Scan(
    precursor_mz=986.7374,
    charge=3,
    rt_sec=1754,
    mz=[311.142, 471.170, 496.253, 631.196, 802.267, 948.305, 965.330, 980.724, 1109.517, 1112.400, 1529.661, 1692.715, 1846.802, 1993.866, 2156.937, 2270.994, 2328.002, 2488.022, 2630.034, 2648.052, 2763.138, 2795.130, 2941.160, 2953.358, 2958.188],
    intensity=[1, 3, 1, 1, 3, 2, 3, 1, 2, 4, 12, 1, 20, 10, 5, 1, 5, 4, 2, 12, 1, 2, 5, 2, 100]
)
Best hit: YFC(+57.02)C(+57.02)GNYFPGYPC(+57.02)YGTNFH(+57.02)GTYR [65%]; other [35%]
Measured neutral mass: 2957.190 Da
Explained peaks: b2 (311.142); b3 (471.170); y4 (496.253); b4 (631.196); b6 (802.267); b7-NH3 (948.305); b7 (965.330); p-H2O+++ (980.724); y9 (1109.517); b8 (1112.400); y12 (1529.661); y13 (1692.715); y15 (1846.802); y16 (1993.866); y17 (2156.937); y18 (2270.994); y19 (2328.002); y20 (2488.022); y21-H2O (2630.034); y21 (2648.052); y22 (2795.130); p (2958.188)

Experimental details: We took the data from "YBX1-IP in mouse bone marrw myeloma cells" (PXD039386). Biological source: Mus musculus. The sample: material: bone marrow myeloma cells; treatment: immunoprecipitation with anti-YBX1 antibody; extract: YBX1 immunoprecipitate, in-gel trypsin digest. For digestion, trypsin was used. These are CID spectra acquired on Q Exactive HF.